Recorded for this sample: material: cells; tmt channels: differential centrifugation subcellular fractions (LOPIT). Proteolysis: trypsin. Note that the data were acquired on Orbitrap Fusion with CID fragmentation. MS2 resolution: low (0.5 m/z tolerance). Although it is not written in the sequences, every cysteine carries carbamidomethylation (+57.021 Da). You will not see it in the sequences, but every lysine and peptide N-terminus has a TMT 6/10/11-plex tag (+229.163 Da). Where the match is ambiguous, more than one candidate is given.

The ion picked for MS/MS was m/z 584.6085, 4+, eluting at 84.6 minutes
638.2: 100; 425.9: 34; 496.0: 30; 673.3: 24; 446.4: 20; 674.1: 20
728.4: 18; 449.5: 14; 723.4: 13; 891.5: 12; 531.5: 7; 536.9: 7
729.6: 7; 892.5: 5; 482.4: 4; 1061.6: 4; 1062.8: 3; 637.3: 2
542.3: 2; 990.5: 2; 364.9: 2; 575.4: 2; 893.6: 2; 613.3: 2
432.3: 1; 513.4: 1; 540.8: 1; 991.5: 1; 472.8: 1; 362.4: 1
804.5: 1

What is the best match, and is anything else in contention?
AVAAADYVAPPKPLHK, 99%

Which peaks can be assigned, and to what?
638.2: y7^2 | 496.0: b8^2 | 673.3: y8^2 or y15-H2O^3 | 446.4: b7^2 | 728.4: b6 | 449.5: y8^3 | 723.4: y4 | 891.5: b7 | 531.5: b9^2 | 536.9: y10^3 | 729.6: b6 iso1 | 892.5: b7 iso1 | 482.4: y9^3 | 1061.6: b9 | 1062.8: b9 iso1 | 542.3: b4 | 990.5: b8 | 613.3: b5 | 991.5: b8 iso1

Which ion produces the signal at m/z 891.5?
The m/z 891.5 peak is b7, meaning the first 7 residues (AVAAADY), charge 1+.

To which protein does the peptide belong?
Acyl-CoA synthetase (PAPYR_4350, A0ABQ8UNM6), residues 265 to 280.